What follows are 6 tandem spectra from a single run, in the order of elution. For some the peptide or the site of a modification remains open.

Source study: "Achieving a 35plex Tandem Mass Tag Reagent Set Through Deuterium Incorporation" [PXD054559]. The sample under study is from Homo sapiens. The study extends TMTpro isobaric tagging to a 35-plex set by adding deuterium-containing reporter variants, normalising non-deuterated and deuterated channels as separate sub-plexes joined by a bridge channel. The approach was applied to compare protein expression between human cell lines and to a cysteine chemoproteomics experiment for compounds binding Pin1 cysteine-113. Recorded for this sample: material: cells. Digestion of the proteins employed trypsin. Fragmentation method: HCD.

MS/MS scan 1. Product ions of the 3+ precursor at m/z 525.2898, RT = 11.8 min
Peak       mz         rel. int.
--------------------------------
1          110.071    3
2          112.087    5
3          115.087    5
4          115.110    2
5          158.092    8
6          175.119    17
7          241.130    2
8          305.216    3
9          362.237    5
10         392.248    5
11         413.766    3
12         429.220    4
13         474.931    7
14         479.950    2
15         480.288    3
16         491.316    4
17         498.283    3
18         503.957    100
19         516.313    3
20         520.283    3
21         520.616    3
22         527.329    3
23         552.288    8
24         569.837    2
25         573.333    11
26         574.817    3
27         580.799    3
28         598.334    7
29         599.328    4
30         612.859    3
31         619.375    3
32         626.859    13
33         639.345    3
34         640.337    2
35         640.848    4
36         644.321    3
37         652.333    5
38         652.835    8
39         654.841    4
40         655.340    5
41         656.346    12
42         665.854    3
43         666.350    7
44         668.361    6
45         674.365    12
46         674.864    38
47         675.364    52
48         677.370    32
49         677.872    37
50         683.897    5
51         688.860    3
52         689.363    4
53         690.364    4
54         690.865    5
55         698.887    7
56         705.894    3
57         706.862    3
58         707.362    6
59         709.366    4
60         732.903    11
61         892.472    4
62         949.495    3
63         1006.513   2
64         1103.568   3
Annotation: no ion series assigned
Interpretation: no peptide assigned
Observed mass: 1572.848 Da

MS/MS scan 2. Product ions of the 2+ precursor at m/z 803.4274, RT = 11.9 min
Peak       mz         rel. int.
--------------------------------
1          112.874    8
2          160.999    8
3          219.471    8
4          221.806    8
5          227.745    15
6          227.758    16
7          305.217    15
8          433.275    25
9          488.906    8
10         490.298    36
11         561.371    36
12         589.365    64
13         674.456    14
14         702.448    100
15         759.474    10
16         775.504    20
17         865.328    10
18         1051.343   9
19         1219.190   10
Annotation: no ion series assigned
Interpretation: unknown
Observed mass: 1604.840 Da

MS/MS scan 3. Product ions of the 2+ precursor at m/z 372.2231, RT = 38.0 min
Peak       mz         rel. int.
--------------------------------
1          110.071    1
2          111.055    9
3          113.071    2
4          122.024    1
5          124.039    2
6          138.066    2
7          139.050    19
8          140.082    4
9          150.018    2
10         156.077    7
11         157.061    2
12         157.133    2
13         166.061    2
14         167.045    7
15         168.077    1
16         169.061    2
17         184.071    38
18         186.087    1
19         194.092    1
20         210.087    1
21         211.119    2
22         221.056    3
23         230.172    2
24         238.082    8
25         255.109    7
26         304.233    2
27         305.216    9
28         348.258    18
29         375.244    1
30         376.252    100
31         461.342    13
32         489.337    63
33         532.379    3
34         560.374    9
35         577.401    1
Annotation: no ion series assigned
Interpretation: unassigned
Observed mass: 742.432 Da

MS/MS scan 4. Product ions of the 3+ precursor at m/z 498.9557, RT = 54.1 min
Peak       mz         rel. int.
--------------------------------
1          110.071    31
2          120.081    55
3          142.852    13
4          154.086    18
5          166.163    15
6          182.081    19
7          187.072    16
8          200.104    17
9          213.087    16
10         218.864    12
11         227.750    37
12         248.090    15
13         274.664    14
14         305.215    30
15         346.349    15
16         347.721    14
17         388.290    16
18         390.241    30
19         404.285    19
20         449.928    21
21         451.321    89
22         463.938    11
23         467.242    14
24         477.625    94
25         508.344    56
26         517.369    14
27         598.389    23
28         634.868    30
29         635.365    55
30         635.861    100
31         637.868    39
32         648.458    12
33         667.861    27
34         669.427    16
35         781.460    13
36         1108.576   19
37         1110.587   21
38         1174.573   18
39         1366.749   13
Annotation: no ion series assigned
Interpretation: no peptide assigned
Observed mass: 1493.845 Da

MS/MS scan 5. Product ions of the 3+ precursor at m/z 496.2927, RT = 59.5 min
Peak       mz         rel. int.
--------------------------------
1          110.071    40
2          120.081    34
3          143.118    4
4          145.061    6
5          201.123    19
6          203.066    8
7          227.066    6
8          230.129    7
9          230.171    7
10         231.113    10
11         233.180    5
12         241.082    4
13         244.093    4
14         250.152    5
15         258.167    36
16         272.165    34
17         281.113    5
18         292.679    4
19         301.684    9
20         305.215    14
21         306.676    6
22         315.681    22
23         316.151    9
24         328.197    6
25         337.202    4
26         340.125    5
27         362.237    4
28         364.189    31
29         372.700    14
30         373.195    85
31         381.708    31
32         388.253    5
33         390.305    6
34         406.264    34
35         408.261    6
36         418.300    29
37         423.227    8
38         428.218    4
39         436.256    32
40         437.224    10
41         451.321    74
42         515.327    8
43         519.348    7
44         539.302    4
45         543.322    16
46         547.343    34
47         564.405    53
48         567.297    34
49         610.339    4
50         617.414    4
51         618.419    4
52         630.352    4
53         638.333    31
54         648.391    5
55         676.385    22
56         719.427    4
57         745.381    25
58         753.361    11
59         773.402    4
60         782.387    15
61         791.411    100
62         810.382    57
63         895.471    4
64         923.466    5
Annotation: no ion series assigned
Interpretation: not identified
Observed mass: 1485.856 Da

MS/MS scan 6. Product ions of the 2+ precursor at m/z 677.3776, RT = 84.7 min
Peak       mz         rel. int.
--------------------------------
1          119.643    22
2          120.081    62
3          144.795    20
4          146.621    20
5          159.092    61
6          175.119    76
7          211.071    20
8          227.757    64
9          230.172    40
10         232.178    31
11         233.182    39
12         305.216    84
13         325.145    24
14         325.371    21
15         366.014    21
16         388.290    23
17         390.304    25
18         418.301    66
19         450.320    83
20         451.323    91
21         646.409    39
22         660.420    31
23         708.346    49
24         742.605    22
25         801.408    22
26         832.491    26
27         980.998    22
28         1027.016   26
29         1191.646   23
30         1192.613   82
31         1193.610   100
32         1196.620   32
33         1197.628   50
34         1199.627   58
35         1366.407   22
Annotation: no ion series assigned
Interpretation: not identified
Observed mass: 1352.741 Da